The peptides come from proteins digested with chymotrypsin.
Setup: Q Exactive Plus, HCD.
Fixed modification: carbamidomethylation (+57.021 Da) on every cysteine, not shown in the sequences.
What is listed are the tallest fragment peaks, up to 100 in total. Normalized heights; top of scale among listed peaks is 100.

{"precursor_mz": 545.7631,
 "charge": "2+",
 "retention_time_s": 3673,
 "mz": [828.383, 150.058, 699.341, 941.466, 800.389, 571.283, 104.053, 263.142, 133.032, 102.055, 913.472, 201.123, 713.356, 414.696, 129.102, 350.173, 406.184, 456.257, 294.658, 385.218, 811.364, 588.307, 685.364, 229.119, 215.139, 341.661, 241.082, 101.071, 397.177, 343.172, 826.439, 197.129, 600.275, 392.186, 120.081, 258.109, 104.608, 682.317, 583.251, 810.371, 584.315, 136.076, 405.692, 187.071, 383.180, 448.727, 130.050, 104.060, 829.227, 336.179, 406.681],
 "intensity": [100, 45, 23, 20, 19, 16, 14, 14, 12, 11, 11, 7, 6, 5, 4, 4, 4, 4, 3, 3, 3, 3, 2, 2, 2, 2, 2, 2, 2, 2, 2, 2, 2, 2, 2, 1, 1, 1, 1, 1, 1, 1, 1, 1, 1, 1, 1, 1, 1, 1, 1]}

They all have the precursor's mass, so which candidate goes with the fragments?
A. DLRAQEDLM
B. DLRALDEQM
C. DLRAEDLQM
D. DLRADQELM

D
b and y ions that find a matching peak: 10 for A, 5 for B, 5 for C and 12 for D.

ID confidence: confident, 99%
Fragment ions:
b7	828.38
y1	150.06
b6	699.34
b8	941.47
a7	800.39
b5	571.28
imm(M)	104.05
y2	263.14
imm(E)	102.06
a8	913.47
a2	201.12
b7(2+)	414.70
b6(2+)	350.17
b7-NH3(2+)	406.18
b4	456.26
b3	385.22
b7-NH3	811.36
b2	229.12
b6-NH3(2+)	341.66
imm(Q)	101.07
RAD internal	343.17
y3	392.19
QE internal	258.11
b6-NH3	682.32
b7-H2O	810.37
b7-H2O(2+)	405.69
AD internal	187.07